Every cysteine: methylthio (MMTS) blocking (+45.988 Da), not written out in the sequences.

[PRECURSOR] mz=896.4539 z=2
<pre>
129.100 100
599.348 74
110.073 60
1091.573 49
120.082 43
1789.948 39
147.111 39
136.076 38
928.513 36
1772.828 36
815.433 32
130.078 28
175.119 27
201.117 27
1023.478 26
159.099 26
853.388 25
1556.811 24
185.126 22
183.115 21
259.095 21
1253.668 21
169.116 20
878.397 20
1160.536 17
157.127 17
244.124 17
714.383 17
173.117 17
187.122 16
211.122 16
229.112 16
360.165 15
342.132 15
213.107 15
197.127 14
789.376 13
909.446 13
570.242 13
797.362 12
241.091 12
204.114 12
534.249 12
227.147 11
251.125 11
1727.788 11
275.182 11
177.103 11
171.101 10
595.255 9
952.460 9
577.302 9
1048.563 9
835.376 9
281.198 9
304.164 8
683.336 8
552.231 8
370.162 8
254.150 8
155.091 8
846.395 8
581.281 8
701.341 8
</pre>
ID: EVEETLYLTDPVQGAK - fairly confident
Chemical formula: C79H126N18O29 | Explained intensity: 24% | Bonds covered: 6 of 15 | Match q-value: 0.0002 | Measured neutral mass: 1790.893 Da
Fragment ions:
<pre>
129.100 100 (?)
599.348 74 (y6+)
110.073 60 (?)
1091.573 49 (y10+)
120.082 43 (?)
1789.948 39 (?)
147.111 39 (y1+)
136.076 38 (immonium Y)
928.513 36 (y9+)
1772.828 36 (?)
815.433 32 (y8+)
130.078 28 (?)
175.119 27 (?)
201.117 27 (?)
1023.478 26 (?)
159.099 26 (?)
853.388 25 (?)
1556.811 24 (?)
185.126 22 (?)
183.115 21 (?)
259.095 21 (?)
1253.668 21 (?)
169.116 20 (?)
878.397 20 (?)
1160.536 17 (?)
157.127 17 (?)
244.124 17 (?)
714.383 17 (y7+)
173.117 17 (?)
187.122 16 (?)
211.122 16 (?)
229.112 16 (?)
360.165 15 (?)
342.132 15 (?)
213.107 15 (?)
197.127 14 (?)
789.376 13 (?)
909.446 13 (?)
570.242 13 (b5-H2O+)
797.362 12 (?)
241.091 12 (?)
204.114 12 (?)
534.249 12 (?)
227.147 11 (?)
251.125 11 (?)
1727.788 11 (?)
275.182 11 (?)
177.103 11 (?)
171.101 10 (?)
595.255 9 (?)
952.460 9 (?)
577.302 9 (?)
1048.563 9 (?)
835.376 9 (?)
281.198 9 (?)
304.164 8 (?)
683.336 8 (b6-H2O+)
552.231 8 (?)
370.162 8 (?)
254.150 8 (?)
155.091 8 (?)
846.395 8 (b7-H2O+)
581.281 8 (?)
701.341 8 (b6+)
</pre>

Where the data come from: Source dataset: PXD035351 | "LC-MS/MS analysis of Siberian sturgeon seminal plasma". Derived from Acipenser baerii. The sample: material: seminal plasma; treatment: LH-RH injection. Proteins were cut into peptides with trypsin. Measured on Orbitrap Exploris 480.